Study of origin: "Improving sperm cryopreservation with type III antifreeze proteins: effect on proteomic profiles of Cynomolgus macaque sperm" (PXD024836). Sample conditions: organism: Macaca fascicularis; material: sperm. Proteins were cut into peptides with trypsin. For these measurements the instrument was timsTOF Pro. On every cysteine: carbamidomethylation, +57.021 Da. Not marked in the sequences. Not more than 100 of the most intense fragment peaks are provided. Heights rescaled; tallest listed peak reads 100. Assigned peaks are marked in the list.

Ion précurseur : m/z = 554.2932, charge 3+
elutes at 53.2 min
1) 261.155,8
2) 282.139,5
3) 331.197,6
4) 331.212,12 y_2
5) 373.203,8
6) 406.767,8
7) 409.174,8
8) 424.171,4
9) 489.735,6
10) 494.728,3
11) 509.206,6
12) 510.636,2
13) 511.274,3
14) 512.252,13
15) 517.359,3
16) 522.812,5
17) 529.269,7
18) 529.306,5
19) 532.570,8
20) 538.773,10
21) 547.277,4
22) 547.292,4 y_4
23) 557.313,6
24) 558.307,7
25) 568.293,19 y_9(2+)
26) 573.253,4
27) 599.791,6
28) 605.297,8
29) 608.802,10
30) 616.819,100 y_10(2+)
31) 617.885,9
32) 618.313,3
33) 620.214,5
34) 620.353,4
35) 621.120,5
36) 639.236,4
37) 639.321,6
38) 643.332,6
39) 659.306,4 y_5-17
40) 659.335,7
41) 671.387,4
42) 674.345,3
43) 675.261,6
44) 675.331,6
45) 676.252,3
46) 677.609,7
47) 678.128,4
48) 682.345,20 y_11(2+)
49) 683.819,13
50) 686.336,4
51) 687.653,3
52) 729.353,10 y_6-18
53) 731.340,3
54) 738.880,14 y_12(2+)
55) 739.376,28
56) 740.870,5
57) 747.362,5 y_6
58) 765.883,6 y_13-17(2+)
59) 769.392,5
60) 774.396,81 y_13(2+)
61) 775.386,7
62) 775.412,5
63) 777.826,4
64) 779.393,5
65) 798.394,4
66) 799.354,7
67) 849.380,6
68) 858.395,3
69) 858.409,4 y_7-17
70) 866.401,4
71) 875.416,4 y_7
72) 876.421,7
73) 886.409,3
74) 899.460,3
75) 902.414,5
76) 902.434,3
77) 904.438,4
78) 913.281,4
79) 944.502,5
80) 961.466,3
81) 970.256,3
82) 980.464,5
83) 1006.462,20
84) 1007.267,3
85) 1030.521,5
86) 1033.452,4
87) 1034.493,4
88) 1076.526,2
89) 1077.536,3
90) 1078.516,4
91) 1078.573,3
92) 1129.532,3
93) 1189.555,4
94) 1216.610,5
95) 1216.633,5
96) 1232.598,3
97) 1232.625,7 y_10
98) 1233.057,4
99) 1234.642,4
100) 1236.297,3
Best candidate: IALMPLFQAETDRR (confident)
Chemical formula: C73H121N21O21S | Calculated monoisotopic mass: 1659.8767 Da | Bonds covered: 9 of 13 | Precursor neutral mass: 1659.858 Da | Residues whose order the peaks leave open: L6-F7, A9-E10, T11-D12